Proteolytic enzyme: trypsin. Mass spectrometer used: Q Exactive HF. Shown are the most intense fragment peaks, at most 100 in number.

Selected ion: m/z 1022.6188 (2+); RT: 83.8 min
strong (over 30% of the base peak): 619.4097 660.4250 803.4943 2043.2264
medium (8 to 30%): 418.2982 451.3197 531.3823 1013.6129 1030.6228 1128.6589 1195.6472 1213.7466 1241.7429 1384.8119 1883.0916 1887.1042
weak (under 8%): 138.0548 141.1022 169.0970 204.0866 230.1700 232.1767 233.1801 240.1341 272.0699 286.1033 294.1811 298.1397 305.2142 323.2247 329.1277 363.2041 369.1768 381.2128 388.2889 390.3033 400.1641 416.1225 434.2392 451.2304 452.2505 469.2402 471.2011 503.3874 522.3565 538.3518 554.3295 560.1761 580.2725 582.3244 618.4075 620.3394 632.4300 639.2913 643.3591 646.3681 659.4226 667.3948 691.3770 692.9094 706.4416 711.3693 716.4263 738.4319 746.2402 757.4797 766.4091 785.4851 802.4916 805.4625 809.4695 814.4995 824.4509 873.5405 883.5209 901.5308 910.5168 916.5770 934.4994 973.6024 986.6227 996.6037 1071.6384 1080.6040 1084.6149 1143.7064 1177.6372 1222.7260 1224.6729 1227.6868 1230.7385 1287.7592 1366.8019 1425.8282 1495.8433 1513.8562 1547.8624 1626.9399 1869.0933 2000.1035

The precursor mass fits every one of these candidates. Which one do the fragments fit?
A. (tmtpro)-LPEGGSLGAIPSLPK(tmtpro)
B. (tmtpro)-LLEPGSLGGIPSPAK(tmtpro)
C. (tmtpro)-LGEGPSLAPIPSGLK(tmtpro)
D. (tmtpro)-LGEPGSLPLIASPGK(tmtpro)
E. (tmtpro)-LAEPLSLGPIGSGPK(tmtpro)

(tmtpro)-LLEPGSLGGIPSPAK(tmtpro), labeled B. b and y ions that find a matching peak: 3 for A, 25 for B, 3 for C, 3 for D and 3 for E.

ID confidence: very high, 99%
Peak identities: y1 at 451.3197, y2 at 522.3565, y3 at 619.4097, y4 at 706.4416, y5 at 803.4943, y6 at 916.5770, y7 at 973.6024, y8 at 1030.6228, y9 at 1143.7064, y10 at 1230.7385, y11 at 1287.7592, y12 at 1384.8119, y12^2 at 692.9094, y13 at 1513.8562, y14 at 1626.9399, b1 at 418.2982, b2 at 531.3823, b3 at 660.4250, b4 at 757.4797, b5 at 814.4995, b6 at 901.5308, b8 at 1071.6384, b9 at 1128.6589, b10 at 1241.7429, b12 at 1425.8282, y5-H2O at 785.4851, y12-H2O at 1366.8019, y13-H2O at 1495.8433, y14-NH3^2 at 805.4625, b6-H2O at 883.5209, b7-H2O at 996.6037, a1 at 390.3033, a2 at 503.3874, a3 at 632.4300, a6 at 873.5405, a10 at 1213.7466, parent-H2O^2 at 1013.6129, PA-CO internal at 141.1022, PA internal at 169.0970, PGSLGG internal at 469.2402, tag ion at 305.2142